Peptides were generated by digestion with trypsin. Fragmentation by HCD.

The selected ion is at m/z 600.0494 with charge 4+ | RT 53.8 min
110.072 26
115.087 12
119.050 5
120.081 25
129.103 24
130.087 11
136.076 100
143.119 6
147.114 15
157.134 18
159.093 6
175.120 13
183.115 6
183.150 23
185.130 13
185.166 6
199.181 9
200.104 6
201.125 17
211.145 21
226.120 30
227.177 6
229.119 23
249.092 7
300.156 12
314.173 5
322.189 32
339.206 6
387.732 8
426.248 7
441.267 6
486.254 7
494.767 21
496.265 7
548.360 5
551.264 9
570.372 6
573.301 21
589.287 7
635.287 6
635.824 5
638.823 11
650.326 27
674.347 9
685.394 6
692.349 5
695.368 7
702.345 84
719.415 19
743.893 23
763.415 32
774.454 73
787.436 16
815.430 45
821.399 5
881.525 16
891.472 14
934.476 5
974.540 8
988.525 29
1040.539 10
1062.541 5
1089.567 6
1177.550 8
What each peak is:
110.07 H immonium
129.10 y1-H2O
130.09 y1-NH3
136.08 Y immonium
147.11 y1
201.13 y2-NH3
249.09 b2
300.16 LGE internal
426.25 y4
496.27 y13^3
589.29 y10^2
635.29 b6
638.82 y11^2
674.35 y6-H2O
692.35 y6
695.37 y12^2
743.89 y13^2
821.40 y7
934.48 y8
1062.54 y9
1177.55 y10
Plausible peptides:
  TM[Oxidation]LGESLYPLVDQLEHEHAAK 99%
Explained intensity: 30% | Backbone bonds with an ion: 12 of 20 | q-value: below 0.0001 | Neutral mass: 2396.168 Da